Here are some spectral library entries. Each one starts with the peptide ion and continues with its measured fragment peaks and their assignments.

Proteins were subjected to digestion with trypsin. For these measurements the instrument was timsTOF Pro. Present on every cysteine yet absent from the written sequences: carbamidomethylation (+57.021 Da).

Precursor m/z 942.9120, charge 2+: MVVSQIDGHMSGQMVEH
(203.11 24)
(254.11 23)
(285.12 27) = y2
(417.22 18)
(419.21 24)
(429.20 29)
(434.23 25)
(470.18 18)
(486.19 41)
(516.23 27)
(527.26 65) = b5-H2O
(527.31 25)
(615.25 22)
(645.28 21)
(658.36 42) = b6
(667.68 19)
(672.28 23)
(686.30 27)
(700.31 18)
(729.26 25)
(734.81 32) = y13²⁺
(737.34 23)
(752.37 24)
(754.40 25)
(756.37 20)
(769.83 23)
(778.32 26) = y14²⁺
(778.83 18)
(779.33 47)
(803.39 35)
(818.42 23)
(818.86 22) = y15-H2O²⁺
(827.86 100) = y15²⁺
(831.53 29)
(832.42 25)
(842.42 32)
(857.37 43)
(900.36 35) = y8-H2O
(912.50 24)
(915.43 21)
(918.37 36) = y8
(920.36 18)
(928.88 22)
(933.38 35)
(933.90 79) = precursor-H2O²⁺
(935.27 31)
(935.39 21)
(935.42 32)
(945.39 23)
(945.52 18)
(946.23 19)
(946.53 32)
(948.81 21)
(951.35 22)
(967.46 18) = b9
(968.45 71)
(971.18 20)
(993.49 19)
(1055.42 53) = y9
(1112.43 30)
(1159.54 27)
(1222.57 22)
(1229.45 22)
(1340.55 55) = y12
Match confidence: firm